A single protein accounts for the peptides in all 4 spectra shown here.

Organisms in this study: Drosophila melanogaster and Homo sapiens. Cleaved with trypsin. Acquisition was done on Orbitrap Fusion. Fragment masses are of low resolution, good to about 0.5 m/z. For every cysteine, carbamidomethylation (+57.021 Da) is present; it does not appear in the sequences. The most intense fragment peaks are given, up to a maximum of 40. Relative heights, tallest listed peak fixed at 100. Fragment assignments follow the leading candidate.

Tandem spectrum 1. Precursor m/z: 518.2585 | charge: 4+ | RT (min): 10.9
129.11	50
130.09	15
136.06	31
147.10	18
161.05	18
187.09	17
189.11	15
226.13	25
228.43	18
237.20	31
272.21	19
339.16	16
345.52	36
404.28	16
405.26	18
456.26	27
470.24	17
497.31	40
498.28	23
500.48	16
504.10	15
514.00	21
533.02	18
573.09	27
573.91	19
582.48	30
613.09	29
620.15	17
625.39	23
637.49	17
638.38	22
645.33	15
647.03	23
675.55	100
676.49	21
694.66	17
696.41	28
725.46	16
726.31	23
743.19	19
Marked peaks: {"a2+": 161.05, "b2+": 189.11, "y2+": 272.21, "y9+++": 345.52, "y7++": 405.26, "y4+": 497.31, "y10++": 582.48, "b6+": 620.15, "y5+": 625.39, "y11++": 647.03, "y12++": 675.55, "y6+": 696.41}
Top candidate: TSDDNSTGEEPQLAKPKPR
P(correct): 0.99
Lower-ranked matches: none

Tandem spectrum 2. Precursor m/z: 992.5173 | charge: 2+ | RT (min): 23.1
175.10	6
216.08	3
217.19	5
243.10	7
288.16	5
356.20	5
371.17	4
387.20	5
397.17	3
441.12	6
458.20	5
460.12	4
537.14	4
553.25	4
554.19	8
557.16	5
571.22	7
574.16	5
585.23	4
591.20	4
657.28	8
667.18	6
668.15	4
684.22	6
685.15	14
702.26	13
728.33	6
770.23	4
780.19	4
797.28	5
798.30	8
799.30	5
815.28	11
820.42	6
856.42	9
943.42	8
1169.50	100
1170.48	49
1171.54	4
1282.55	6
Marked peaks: {"y1+": 175.10, "y2+": 288.16, "b4-H2O+": 371.17, "y3+": 387.20, "b5+": 460.12, "b6-NH3+": 557.16, "b6+": 574.16, "y12++": 585.23, "y6+": 657.28, "b7-H2O+": 684.22, "b7-NH3+": 685.15, "b7+": 702.26, "y7+": 728.33, "b8-H2O+": 797.28, "b8-NH3+": 798.30, "b8+": 815.28, "y9+": 856.42, "y10+": 943.42, "y12+": 1169.50, "y12+ M+1": 1170.48, "y13+": 1282.55}
Top candidate: MLSGANQLPESGAAGNVVIR
P(correct): 0.99
Lower-ranked matches: none

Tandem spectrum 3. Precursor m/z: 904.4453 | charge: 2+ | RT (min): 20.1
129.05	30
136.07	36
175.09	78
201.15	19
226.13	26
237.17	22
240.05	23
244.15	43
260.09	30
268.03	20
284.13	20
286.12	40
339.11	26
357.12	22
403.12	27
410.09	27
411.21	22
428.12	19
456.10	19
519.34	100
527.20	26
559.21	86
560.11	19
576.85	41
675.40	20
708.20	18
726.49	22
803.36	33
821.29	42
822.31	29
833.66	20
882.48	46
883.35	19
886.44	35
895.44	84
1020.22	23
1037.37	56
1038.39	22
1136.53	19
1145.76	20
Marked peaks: {"y1+": 175.09, "b3-H2O+": 226.13, "b3+": 244.15, "b4-H2O+": 339.11, "b4+": 357.12, "y3+": 403.12, "b5-H2O+": 410.09, "b5+": 428.12, "y8++": 519.34, "b6+": 527.20, "y4+": 559.21, "y4+ M+1": 560.11, "y9++": 576.85, "y12++": 726.49, "y6-H2O+": 803.36, "y6+": 821.29, "y6+ M+1": 822.31, "precursor-H2O++": 895.44, "y8+": 1037.37, "y8+ M+1": 1038.39}
Top candidate: AATIAVEDTDFDRVER
P(correct): 0.99
Lower-ranked matches: none

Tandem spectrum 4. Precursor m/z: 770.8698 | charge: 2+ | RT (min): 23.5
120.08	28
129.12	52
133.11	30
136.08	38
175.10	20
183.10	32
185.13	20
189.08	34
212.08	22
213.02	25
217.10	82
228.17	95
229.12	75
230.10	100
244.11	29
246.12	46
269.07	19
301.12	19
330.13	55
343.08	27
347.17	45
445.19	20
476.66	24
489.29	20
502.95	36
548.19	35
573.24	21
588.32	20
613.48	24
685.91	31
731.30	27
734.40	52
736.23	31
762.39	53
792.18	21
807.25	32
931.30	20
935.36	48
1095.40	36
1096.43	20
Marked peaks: {"Y immonium": 136.08, "a2+": 189.08, "b2+": 217.10, "y2-H2O+": 228.17, "y2+": 246.12, "b3+": 330.13, "y3+": 347.17, "b4+": 445.19, "b9++": 548.19, "b5+": 573.24, "y5-H2O+": 588.32, "y6+": 734.40, "b6+": 736.23, "b7+": 807.25, "b8+": 935.36, "b9+": 1095.40}
Top candidate: SELDKYAQCVTQV
P(correct): 0.99
Lower-ranked matches: none

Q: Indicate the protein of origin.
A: CIN85 and CD2AP related, isoform J (cindr, A0A0B4KI34, Drosophila melanogaster).

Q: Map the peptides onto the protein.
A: MLSGANQLPESGAAGNVVIR (610-629), AATIAVEDTDFDRVER (631-646), TSDDNSTGEEPQLAKPKPR (710-728), SELDKYAQCVTQV (929-941).

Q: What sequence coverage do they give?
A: 68 of 941 residues (7%).